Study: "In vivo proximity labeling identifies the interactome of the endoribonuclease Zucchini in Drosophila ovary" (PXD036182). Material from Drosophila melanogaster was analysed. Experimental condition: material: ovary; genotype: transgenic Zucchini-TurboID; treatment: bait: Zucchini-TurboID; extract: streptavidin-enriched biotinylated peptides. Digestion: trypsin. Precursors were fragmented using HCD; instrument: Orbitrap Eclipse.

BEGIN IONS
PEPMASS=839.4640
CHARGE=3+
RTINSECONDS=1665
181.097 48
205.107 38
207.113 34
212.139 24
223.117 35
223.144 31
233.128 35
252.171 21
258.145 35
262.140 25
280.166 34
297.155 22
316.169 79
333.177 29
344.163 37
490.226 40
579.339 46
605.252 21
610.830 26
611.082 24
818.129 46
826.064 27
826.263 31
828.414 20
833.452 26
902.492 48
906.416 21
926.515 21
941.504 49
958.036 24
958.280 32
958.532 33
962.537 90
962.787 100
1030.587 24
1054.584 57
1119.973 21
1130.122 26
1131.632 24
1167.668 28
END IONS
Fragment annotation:
ion	m/z
y3 +GEK	333.177
y8	902.492
y9 +K	1030.587
y10 +T	1131.632
y20++	1130.122
b2 +[+57.0215]-VT	258.145
b7	828.414
b8 +I	941.504
b9 +I	1054.584
b10 +I	1167.668
parent-CH4SO+++	818.129
parent-H2O+++	833.452
Assignment: [+57.0215]-VTPSRTEIIIM[+15.9949]ATKTQQVLGEK [doubtful]
Precursor neutral mass: 2515.370 Da